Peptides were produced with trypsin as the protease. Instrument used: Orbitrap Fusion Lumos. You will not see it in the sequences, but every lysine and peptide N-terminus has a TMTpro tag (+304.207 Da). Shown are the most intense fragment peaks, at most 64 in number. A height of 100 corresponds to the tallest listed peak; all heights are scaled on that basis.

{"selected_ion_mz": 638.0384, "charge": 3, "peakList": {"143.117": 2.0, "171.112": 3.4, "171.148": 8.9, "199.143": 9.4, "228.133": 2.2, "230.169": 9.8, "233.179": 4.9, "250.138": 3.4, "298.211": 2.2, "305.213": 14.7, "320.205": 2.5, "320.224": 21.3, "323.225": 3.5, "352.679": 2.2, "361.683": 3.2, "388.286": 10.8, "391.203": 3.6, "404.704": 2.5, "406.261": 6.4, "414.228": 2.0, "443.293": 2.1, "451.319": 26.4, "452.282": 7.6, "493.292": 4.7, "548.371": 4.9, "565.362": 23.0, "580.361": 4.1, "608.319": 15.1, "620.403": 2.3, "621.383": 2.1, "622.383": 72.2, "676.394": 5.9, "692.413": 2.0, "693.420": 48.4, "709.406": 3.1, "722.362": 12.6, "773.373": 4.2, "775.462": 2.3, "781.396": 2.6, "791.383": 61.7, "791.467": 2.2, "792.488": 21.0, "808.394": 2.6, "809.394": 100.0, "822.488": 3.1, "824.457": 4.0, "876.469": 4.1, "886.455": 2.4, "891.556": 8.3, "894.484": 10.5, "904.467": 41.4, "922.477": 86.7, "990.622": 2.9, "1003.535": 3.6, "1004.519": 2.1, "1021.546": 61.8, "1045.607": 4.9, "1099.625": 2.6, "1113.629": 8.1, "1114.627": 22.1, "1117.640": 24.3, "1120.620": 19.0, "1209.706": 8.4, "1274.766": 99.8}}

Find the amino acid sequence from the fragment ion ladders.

The precursor's neutral mass is 1911.093 Da, given m/z 638.0384 and charge 3+.

The y series goes from the C-terminus, and its starting value is water plus a proton (19.018):
y1 451.319: +432.301 = K(+304.21)
y2 565.362: +114.043 = N
y3 622.383: +57.021 = G
y4 693.420: +71.037 = A
y5 792.488: +99.068 = V
y6 891.556: +99.068 = V
y7 990.622: +99.066 = V
Going from the last y ion to the whole peptide (MH+): 921.48 = an unread stretch

We read the b series from the N-terminus, starting from a proton (1.007):
b1 406.261: +405.254 = T with the terminal +304.21
b2 493.292: +87.031 = S
b3 608.319: +115.027 = D
b4 722.362: +114.043 = N
b5 809.394: +87.032 = S
b6 922.477: +113.083 = L/I
b7 1021.546: +99.069 = V
b8 1120.620: +99.074 = V

Peptide matched to the spectrum: TSDNSIVVVAGNK, computed mass 1911.092 Da. Caveat: nothing in these steps tells L from I.

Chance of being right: 99%
Annotated peaks: internal-VA-CO = 143.117, internal-VA = 171.112, internal-VV-CO = 171.148, internal-VV = 199.143, internal-VAG = 228.133, internal-VVV = 298.211, tag ion = 305.213, b1 = 406.261, y1 = 451.319, b2 = 493.292, y2 = 565.362, b3 = 608.319, y3 = 622.383, y4-NH3 = 676.394, y4 = 693.420, b4 = 722.362, y5-NH3 = 775.462, a5 = 781.396, b5-H2O = 791.383, y5 = 792.488, b5 = 809.394, y6 = 891.556, a6 = 894.484, b6-H2O = 904.467, b6 = 922.477, y7 = 990.622, b7-H2O = 1003.535, b7-NH3 = 1004.519, b7 = 1021.546, b8 = 1120.620